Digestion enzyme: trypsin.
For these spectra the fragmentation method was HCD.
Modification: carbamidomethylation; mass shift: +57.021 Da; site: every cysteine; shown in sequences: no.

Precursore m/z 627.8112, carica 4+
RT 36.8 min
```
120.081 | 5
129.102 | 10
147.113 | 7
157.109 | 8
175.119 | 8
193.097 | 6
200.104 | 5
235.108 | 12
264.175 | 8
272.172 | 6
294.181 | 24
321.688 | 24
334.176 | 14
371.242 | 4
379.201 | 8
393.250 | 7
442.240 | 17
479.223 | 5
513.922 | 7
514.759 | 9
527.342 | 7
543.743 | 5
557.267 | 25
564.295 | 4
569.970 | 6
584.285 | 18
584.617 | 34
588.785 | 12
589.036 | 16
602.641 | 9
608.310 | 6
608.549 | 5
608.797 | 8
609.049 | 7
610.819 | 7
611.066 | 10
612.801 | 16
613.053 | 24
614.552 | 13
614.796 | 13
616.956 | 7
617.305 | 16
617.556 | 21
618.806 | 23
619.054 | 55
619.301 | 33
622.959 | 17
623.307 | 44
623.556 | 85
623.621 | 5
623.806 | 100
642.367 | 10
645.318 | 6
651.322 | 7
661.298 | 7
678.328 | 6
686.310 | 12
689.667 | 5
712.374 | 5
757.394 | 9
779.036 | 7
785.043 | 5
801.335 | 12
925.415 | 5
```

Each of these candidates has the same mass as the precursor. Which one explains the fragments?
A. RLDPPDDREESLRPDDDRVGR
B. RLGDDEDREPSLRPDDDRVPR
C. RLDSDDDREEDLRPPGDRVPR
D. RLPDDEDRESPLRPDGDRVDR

B. Counting the matched b and y ions gives 1 for A, 23 for B, 9 for C and 2 for D.

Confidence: firm, 99%
Fragment annotation:
ion	m/z
y1	175.12
y2	272.17
y3	371.24
y4	527.34
y4^2+	264.18
y5	642.37
y5^2+	321.69
y6	757.39
y6^2+	379.20
y14^3+	569.97
y15^3+	608.31
y16^3+	651.32
y17^3+	689.67
y20^4+	588.79
b4	442.24
b5	557.27
b6	686.31
b7	801.34
b8^2+	479.22
b9^2+	543.74
b13^3+	513.92
b15^3+	584.62
b16^3+	622.96
b17^3+	661.30
y1-H2O	157.11
b16-NH3^2+	925.42
precursor-H2O^4+	623.31
precursor-NH3^4+	623.56
y20^4+ iso1	589.04
precursor-NH3^4+ iso1	623.81